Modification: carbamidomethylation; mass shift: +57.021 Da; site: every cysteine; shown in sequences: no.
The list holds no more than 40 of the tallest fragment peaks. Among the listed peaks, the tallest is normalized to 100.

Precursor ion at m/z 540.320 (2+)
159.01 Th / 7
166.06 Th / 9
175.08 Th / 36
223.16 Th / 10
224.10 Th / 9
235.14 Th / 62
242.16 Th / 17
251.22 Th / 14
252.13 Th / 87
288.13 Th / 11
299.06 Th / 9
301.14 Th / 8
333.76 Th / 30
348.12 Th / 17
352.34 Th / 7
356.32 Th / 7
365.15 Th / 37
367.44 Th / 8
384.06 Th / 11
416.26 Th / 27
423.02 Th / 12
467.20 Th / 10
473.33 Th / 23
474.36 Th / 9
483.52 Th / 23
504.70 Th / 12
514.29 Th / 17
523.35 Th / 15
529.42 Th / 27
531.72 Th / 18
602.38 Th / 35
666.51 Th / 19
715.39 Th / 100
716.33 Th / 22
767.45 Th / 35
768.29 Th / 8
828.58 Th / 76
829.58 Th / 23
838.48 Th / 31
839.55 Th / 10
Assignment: AGIATHLAAVR
Conf.: 99%
Backbone bonds with an ion: 7 of 10
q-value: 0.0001
Order taken from the database: G2-I3, A8-V10
Peak assignments:
175.08: y1
767.45: y7
838.48: y8
333.76: y6^2+
416.26: y4
529.42: y5
666.51: y6
242.16: b3
504.70: y10^2+
839.55: y8 M+1
768.29: y7 M+1

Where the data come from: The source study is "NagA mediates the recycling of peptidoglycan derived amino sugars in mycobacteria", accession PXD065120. Sample organism: Mycolicibacterium smegmatis. Recorded for this sample: material: whole cells; medium: Middlebrook 7H9; time: mid-exponential phase (OD600 0.8); genotype: nagA deletion mutant. enzyme=trypsin. Which instrument? Orbitrap Fusion. Fragments were measured at unit resolution, so match them within 0.5 m/z.